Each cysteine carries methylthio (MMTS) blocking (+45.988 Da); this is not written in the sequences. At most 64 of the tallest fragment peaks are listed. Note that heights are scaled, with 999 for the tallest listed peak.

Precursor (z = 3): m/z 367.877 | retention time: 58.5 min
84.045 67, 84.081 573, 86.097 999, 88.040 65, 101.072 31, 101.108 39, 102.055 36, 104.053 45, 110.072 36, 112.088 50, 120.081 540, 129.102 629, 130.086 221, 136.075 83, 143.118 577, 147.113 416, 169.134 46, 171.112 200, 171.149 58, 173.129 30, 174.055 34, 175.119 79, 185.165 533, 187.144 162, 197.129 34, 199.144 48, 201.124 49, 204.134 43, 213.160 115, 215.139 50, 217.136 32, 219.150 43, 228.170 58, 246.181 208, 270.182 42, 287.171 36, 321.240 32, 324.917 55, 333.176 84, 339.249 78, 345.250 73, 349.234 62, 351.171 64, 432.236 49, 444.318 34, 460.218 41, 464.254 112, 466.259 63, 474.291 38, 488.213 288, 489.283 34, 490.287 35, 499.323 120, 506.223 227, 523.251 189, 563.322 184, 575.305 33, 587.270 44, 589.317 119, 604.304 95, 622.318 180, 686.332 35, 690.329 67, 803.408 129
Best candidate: AVKLDDDVVK
Probability: 0.99
Close rivals: n/a
Mods: none
Molecular formula: C48H84N12O17
Explained intensity: 49%
Backbone bonds with an ion: 7 of 9
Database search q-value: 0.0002
Observed mass: 1100.609 Da
What each peak is: 84.081 (immonium K-NH3), 86.097 (immonium L/I), 88.040 (immonium D), 101.108 (immonium K), 129.102 (y1-H2O+), 130.086 (y1-NH3+), 143.118 (a2+), 147.113 (y1+), 171.112 (b2+), 173.129 (y3++), 228.170 (y2-H2O+), 246.181 (y2+), 345.250 (y3+), 466.259 (y8++), 575.305 (y5+), 690.329 (y6+), 803.408 (y7+)

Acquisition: The origin of the sample is Saccharomyces cerevisiae. The sample: material: whole cell lysate, affinity pulldown eluate; medium: YPD; time: mid-exponential phase. The peptides result from digestion with trypsin. Recorded on Q Exactive.